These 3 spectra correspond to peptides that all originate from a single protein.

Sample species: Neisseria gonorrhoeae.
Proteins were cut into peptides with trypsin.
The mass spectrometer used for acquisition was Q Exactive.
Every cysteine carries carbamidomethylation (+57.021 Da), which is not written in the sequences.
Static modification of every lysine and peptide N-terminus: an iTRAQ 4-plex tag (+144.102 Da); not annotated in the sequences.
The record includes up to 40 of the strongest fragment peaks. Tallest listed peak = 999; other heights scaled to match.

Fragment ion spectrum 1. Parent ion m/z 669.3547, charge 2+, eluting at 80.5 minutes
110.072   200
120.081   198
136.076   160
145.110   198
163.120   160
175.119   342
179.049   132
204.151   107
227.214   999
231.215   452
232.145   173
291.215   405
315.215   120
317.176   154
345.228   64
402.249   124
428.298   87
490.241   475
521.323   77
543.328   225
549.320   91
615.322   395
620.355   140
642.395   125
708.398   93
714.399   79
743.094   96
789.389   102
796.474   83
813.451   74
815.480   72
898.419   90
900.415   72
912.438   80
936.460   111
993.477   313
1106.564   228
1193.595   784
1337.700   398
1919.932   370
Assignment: SLGFAIDWER (almost certain)
Peaks accounted for: 120.081 Imm-F | 145.110 whole tag | 175.119 y1 | 232.145 b1 | 345.228 b2 | 402.249 b3 | 490.241 y3 | 521.323 a4 | 549.320 b4 | 620.355 b5 | 789.389 y6 | 936.460 y7 | 993.477 y8 | 1106.564 y9 | 1337.700 prec

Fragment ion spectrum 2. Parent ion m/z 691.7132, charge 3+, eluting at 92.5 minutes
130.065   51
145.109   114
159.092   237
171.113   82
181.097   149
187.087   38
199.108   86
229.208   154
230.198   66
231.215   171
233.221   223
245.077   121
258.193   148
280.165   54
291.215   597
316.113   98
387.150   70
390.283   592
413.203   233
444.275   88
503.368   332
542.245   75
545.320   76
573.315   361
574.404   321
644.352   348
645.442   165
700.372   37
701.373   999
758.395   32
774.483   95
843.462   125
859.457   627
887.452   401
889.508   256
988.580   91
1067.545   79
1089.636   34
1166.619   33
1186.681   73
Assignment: LWEAGWPTVDEAALVK (almost certain)
Peaks accounted for: 145.109 whole tag | 159.092 Imm-W | 171.113 PT-CO internal | 181.097 PT-H2O internal | 199.108 PT internal | 230.198 a1 | 245.077 DE internal | 258.193 b1 | 291.215 y1 | 316.113 DEA internal | 387.150 DEAA internal | 390.283 y2 | 413.203 PTVD internal | 444.275 b2 | 503.368 y3 | 542.245 PTVDE internal | 545.320 y9^2 | 573.315 b3 | 574.404 y4 | 644.352 b4 | 645.442 y5 | 701.373 b5 | 774.483 y6 | 859.457 a6 | 887.452 b6 | 889.508 y7 | 988.580 y8 | 1067.545 b8-H2O | 1089.636 y9 | 1166.619 b9-H2O | 1186.681 y10

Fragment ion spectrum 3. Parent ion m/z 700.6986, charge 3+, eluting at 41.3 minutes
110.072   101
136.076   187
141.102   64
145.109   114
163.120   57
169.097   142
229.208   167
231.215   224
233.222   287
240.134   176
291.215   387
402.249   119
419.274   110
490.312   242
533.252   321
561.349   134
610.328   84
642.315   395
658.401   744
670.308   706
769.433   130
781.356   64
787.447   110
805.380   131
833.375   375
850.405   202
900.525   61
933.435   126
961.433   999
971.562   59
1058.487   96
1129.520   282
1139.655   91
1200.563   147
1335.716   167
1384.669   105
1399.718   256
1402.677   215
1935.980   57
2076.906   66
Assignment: MQEHYQPAAIEPAAQK (almost certain)
Peaks accounted for: 110.072 Imm-H | 136.076 Imm-Y | 141.102 PA-CO internal | 145.109 whole tag | 169.097 PA internal | 240.134 PAA internal | 291.215 y1 | 402.249 y2-NH3 | 419.274 y2 | 490.312 y3 | 533.252 b3 | 561.349 y4 | 642.315 a4 | 658.401 y5 | 670.308 b4 | 769.433 y6-H2O | 787.447 y6 | 805.380 a5 | 833.375 b5 | 900.525 y7 | 933.435 a6 | 961.433 b6 | 971.562 y8 | 1058.487 b7 | 1129.520 b8 | 1139.655 y10 | 1200.563 b9

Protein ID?
Leucine--tRNA ligase (leuS, Q5FAJ3).

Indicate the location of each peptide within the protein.
MQEHYQPAAIEPAAQK (1-16), SLGFAIDWER (114-123), LWEAGWPTVDEAALVK (799-814).

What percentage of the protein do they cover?
42 out of 876 residues (5%).